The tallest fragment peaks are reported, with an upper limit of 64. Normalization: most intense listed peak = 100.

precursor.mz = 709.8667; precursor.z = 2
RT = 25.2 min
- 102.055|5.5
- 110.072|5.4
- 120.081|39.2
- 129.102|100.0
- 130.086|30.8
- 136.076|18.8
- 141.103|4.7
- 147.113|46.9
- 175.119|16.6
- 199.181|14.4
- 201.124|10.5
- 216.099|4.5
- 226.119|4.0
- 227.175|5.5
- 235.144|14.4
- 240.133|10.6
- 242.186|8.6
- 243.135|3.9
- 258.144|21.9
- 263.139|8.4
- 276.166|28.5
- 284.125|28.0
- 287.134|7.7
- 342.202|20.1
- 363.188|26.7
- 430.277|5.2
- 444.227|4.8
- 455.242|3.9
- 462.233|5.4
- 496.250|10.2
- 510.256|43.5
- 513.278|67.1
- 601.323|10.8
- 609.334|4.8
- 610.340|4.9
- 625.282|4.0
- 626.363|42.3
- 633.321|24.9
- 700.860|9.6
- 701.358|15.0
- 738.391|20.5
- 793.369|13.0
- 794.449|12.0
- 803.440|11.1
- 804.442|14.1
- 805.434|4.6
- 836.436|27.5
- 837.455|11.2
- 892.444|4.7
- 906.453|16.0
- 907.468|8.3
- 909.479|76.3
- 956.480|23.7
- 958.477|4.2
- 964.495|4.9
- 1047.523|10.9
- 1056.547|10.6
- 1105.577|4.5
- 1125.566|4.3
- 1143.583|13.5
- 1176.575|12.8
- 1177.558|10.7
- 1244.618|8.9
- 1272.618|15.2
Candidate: RLAGDLPADFSEK [0.99]
Calculated mass: 1417.7201 Da
Backbone bonds with an ion: 7 of 12
Observed mass: 1417.719 Da
Residues the ladder does not order: R1-D5, P7-A8
Marked peaks:
- 102.055|5.5 [imm. E]
- 110.072|5.4 [?]
- 120.081|39.2 [imm. F]
- 129.102|100.0 [y1-H2O+]
- 130.086|30.8 [y1-NH3+]
- 136.076|18.8 [?]
- 141.103|4.7 [?]
- 147.113|46.9 [y1+]
- 175.119|16.6 [?]
- 199.181|14.4 [?]
- 201.124|10.5 [?]
- 216.099|4.5 [?]
- 226.119|4.0 [?]
- 227.175|5.5 [?]
- 235.144|14.4 [?]
- 240.133|10.6 [?]
- 242.186|8.6 [?]
- 243.135|3.9 [?]
- 258.144|21.9 [y2-H2O+]
- 263.139|8.4 [?]
- 276.166|28.5 [?]
- 284.125|28.0 [int. PAD]
- 287.134|7.7 [?]
- 342.202|20.1 [?]
- 363.188|26.7 [y3+]
- 430.277|5.2 [?]
- 444.227|4.8 [?]
- 455.242|3.9 [b9++]
- 462.233|5.4 [?]
- 496.250|10.2 [b5-NH3+]
- 510.256|43.5 [y4+]
- 513.278|67.1 [b5+]
- 601.323|10.8 [?]
- 609.334|4.8 [b6-NH3+]
- 610.340|4.9 [?]
- 625.282|4.0 [y5+]
- 626.363|42.3 [b6+]
- 633.321|24.9 [?]
- 700.860|9.6 [p-H2O++]
- 701.358|15.0 [p-NH3++]
- 738.391|20.5 [?]
- 793.369|13.0 [y7+]
- 794.449|12.0 [b8+]
- 803.440|11.1 [?]
- 804.442|14.1 [?]
- 805.434|4.6 [?]
- 836.436|27.5 [?]
- 837.455|11.2 [?]
- 892.444|4.7 [b9-NH3+]
- 906.453|16.0 [y8+]
- 907.468|8.3 [?]
- 909.479|76.3 [b9+]
- 956.480|23.7 [?]
- 958.477|4.2 [?]
- 964.495|4.9 [?]
- 1047.523|10.9 [?]
- 1056.547|10.6 [b10+]
- 1105.577|4.5 [?]
- 1125.566|4.3 [b11-H2O+]
- 1143.583|13.5 [b11+]
- 1176.575|12.8 [?]
- 1177.558|10.7 [?]
- 1244.618|8.9 [y12-H2O+]
- 1272.618|15.2 [b12+]
Probably mixed in: ILDIQPEGLHQR/2 at m/z 709.89, with 175.12 -> y1+, 227.18 -> b2+, 342.20 -> b3+, 610.34 -> y5+, 836.44 -> y7+, 964.50 -> y8+

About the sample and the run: Digestion protease: trypsin. Recorded on Q Exactive.